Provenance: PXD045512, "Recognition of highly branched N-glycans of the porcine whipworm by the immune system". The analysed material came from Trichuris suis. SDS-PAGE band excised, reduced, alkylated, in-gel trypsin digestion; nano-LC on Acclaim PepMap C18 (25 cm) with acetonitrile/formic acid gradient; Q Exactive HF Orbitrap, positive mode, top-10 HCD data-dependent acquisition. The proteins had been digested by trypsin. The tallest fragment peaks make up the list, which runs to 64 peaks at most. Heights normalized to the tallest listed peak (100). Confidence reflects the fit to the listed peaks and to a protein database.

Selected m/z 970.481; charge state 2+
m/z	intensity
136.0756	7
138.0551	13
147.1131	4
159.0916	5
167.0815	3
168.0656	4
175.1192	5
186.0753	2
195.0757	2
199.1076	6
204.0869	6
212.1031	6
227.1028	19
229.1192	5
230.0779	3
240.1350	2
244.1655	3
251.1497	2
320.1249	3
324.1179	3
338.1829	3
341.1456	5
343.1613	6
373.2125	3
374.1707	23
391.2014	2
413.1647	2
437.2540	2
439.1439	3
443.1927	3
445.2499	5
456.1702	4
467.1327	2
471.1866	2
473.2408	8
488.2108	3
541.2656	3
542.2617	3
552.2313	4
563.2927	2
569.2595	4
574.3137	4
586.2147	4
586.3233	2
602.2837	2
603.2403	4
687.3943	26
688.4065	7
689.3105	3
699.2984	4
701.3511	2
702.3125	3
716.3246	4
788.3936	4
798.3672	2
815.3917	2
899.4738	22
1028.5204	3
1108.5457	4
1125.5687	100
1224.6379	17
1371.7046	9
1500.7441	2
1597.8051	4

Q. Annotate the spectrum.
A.
175.1192,y1
338.1829,y2
437.2540,y3
574.3137,y4
687.3943,y5
899.4738,y7
1028.5204,y8
1125.5687,y9
563.2927,y9++
1224.6379,y10
1371.7046,y11
1500.7441,y12
1597.8051,y13
229.1192,b2
343.1613,b3
569.2595,b5
716.3246,b6
815.3917,b7
1108.5457,y9-NH3
552.2313,b5-NH3
699.2984,b6-NH3
798.3672,b7-NH3
541.2656,a5
199.1076,internal PE-CO
212.1031,internal NP
227.1028,internal PE
230.0779,internal DN
251.1497,internal LH
341.1456,internal NPE
374.1707,internal PEF
456.1702,internal DNPE
473.2408,internal PEFV
488.2108,internal NPEF
136.0756,immonium Y

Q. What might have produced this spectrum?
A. IDNPEFVPEPDLHVYR
Estimated confidence: 0.99

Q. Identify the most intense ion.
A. Peak at m/z 1125.5687, assigned y9: the last 9 residues (PEPDLHVYR), charge 1+.

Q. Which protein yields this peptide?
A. Calreticulin (M513_04102, A0A085NG03), residues 298 to 313.

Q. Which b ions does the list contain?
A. b2, b3, b5, b6 and b7.